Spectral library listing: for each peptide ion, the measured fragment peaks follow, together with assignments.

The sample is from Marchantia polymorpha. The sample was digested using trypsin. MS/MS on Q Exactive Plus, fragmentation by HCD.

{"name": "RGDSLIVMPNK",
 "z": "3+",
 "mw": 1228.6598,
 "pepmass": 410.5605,
 "mz": [104.053,113.071,120.081,129.102,130.086,136.076,141.066,147.112,155.118,158.092,159.091,175.119,185.164,186.087,197.128,199.180,203.121,208.105,212.103,213.159,226.118,231.115,233.164,244.130,245.091,260.196,261.156,273.086,277.154,280.163,287.102,315.097,323.171,329.156,340.197,341.180,349.152,358.208,359.264,375.236,376.223,388.193,393.723,398.178,416.188,462.267,472.348,489.248,499.260,501.277,511.261,527.246,529.272,559.319,588.317,592.290,593.294,614.361,635.415,642.356,701.398,706.451,716.437,741.426],
 "intensity": [96,47,351,287,140,158,117,298,72,363,52,99,122,121,48,124,107,90,244,99,45,46,387,45,62,190,194,82,83,404,70,48,44,138,73,91,54,999,190,42,119,57,332,68,456,145,209,270,49,398,47,50,833,602,255,113,160,169,197,256,51,44,66,70],
 "ion": ["imm. M","","","y1-H2O","y1-NH3","","","y1","","","","","","","","","","","","","","","","y2-NH3","","","y2","","","","","","","b3","y3-H2O","y3-NH3","","y3","","","","a4","","b4-H2O","b4","","","y4","","a5","b5-H2O","","b5","","y5","","","a6","","b6","y6","","","b7"]}
Reliability: 99%

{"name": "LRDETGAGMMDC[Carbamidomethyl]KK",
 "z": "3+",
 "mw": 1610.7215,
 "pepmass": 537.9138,
 "mz": [101.071,101.107,102.055,104.053,110.071,113.071,129.102,130.086,143.118,147.113,161.074,167.055,171.112,175.120,183.113,201.123,204.134,211.108,212.102,226.118,248.160,289.132,299.061,301.059,315.165,327.662,333.175,341.156,361.028,372.188,406.675,417.033,435.185,435.239,459.255,470.704,480.746,505.104,514.266,519.779,520.784,528.290,528.792,529.786,531.911,550.265,571.274,574.287,615.308,648.643,653.986,654.319,672.328,676.351,681.305,715.368,743.365,800.385,812.339,869.364,903.429,931.424,946.476,947.488],
 "intensity": [112,106,101,774,166,182,999,220,719,333,92,135,133,97,150,360,215,108,87,90,112,133,498,562,105,104,93,135,90,91,232,336,341,296,273,135,118,204,103,98,101,278,453,118,145,413,119,126,102,130,182,380,657,118,838,165,260,896,167,448,140,201,99,101],
 "ion": ["","imm. K","imm. E","imm. M","","","y1-H2O","y1-NH3","","y1","","","","","","","","","","","","internal C[Carbamidomethyl]K","","","","b6-H2O²⁺","","y5²⁺","","b7²⁺","y6²⁺","","y7²⁺","y3","","y8²⁺","","","b4","","","","","","parent-H2O³⁺","y4","","","b5","","","b6-H2O","b6","","y5","a7","b7","b8","y6","y7","a9","b9","",""]}
Reliability: 99%

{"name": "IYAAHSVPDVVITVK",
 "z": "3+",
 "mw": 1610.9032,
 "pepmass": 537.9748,
 "mz": [110.071,129.102,130.086,136.075,147.112,185.091,207.087,209.103,213.086,225.098,246.180,249.159,277.154,278.646,280.140,296.196,312.154,322.162,347.227,349.159,357.700,367.171,377.192,395.263,411.223,415.207,420.232,435.767,438.244,443.202,448.229,460.311,466.238,512.220,524.306,528.293,530.233,556.284,559.379,588.341,597.347,601.307,607.347,611.289,625.298,629.301,632.863,643.318,658.448,668.382,706.418,724.374,740.905,742.387,749.914,773.474,841.383,870.527,876.450,940.431,954.461,969.595,1039.515,1056.628],
 "intensity": [419,168,123,999,319,64,60,89,267,114,200,784,201,61,179,85,185,149,375,139,123,155,55,56,208,94,56,493,118,115,206,311,127,77,107,62,134,81,279,131,246,92,122,161,153,158,70,150,226,165,80,214,67,152,374,247,69,825,57,73,102,113,76,247],
 "ion": ["imm. H","y1-H2O","y1-NH3","imm. Y","y1","internal PD-CO","internal HS-H2O","internal AH","internal PD","internal HS","y2","a2","b2","b5²⁺","internal AAH","","internal VPD","b6²⁺","y3","","","internal AAHS","","","internal VPDV","","","y8²⁺","","internal YAAH","","y4","","","internal PDVVI","a5","","b5","y5","y11-H2O²⁺","y11²⁺","","","","","","y12²⁺","b6","y6","y13²⁺","","b7-H2O","y14-H2O²⁺","b7","y14²⁺","y7","","y8","","","b9","y9","","y10"]}
Reliability: 99%

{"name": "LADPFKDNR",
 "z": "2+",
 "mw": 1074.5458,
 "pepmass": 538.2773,
 "mz": [102.055,104.053,110.071,120.080,129.102,130.086,131.081,136.075,140.992,143.118,147.113,157.133,158.092,159.112,167.055,168.055,173.092,173.128,175.119,185.128,186.124,187.107,199.180,201.087,201.123,211.106,215.139,217.134,223.064,227.174,239.095,243.133,245.128,281.051,289.161,299.060,300.155,301.059,322.186,361.024,388.706,404.188,415.034,416.038,417.033,446.219,473.285,474.331,478.845,481.737,482.246,488.251,505.107,532.280,627.115,629.335,634.307,647.326,679.344,758.371,759.398,776.403,871.462,891.424],
 "intensity": [187,70,209,181,495,175,74,266,76,70,213,195,72,117,266,78,147,241,537,231,80,168,111,126,141,69,139,104,93,72,105,94,77,93,605,700,197,913,235,134,999,85,85,108,537,171,329,69,69,117,79,101,139,237,74,117,73,73,167,176,84,559,82,167],
 "ion": ["","","","imm. F","","","","","","","","a2","y1-NH3","","","","","","y1","b2","","","","","","","","","","","","","","","y2","","b3","","","","y6²⁺","y3","","","","y7²⁺","","","","y8²⁺","","internal DPFK","","y4","","","","","y5","","","y6","","y7"]}
Reliability: 90%